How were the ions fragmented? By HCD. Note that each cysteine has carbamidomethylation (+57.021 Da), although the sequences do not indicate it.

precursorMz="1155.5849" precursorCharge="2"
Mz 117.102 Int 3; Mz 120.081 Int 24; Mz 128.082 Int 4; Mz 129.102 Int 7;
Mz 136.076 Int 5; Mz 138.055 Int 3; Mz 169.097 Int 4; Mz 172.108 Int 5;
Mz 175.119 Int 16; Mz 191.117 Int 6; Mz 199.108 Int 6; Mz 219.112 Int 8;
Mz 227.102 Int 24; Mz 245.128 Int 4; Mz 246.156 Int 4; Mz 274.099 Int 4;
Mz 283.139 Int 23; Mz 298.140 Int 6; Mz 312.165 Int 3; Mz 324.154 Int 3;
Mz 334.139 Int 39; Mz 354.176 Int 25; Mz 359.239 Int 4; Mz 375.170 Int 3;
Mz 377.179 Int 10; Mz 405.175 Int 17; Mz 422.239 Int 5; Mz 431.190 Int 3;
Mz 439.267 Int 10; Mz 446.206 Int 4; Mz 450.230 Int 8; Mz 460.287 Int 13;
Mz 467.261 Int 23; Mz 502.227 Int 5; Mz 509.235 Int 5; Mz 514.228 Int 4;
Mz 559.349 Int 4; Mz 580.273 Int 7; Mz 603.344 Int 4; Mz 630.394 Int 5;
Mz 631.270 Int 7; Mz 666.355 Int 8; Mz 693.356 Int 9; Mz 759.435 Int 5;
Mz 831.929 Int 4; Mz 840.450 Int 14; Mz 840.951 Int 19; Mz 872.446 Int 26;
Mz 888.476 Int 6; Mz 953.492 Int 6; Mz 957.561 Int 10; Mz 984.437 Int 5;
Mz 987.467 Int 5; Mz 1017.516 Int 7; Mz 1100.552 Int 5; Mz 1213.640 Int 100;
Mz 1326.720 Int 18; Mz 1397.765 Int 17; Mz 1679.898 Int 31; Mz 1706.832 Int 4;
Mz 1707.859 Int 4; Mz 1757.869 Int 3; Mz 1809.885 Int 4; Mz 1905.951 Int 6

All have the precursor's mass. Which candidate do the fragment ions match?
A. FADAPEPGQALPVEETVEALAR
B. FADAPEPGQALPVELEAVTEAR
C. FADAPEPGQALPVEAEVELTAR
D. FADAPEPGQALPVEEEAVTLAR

The answer is FADAPEPGQALPVEEEAVTLAR, option D. Tally of matched b and y ions: 18 for A, 16 for B, 17 for C and 21 for D.

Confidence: 0.99
Peak labels: 175.119: y1+, 246.156: y2+, 359.239: y3+, 460.287: y4+, 559.349: y5+, 630.394: y6+, 759.435: y7+, 888.476: y8+, 1017.516: y9+, 1213.640: y11+, 1326.720: y12+, 1397.765: y13+, 1679.898: y16+, 840.450: y16++, 953.492: y18++, 219.112: b2+, 334.139: b3+, 405.175: b4+, 502.227: b5+, 631.270: b6+, 984.437: b10+, 831.929: y16-NH3++, 191.117: a2+, 377.179: a4+, 169.097: internal-AP, 199.108: internal-PE-CO, 227.102: internal-PE, 283.139: internal-PGQ, 298.140: internal-APE, 324.154: internal-PEP, 354.176: internal-PGQA, 467.261: internal-PGQAL, 509.235: internal-PEPGQ, 580.273: internal-PEPGQA, 120.081: imm F, 840.951: y16++ isotope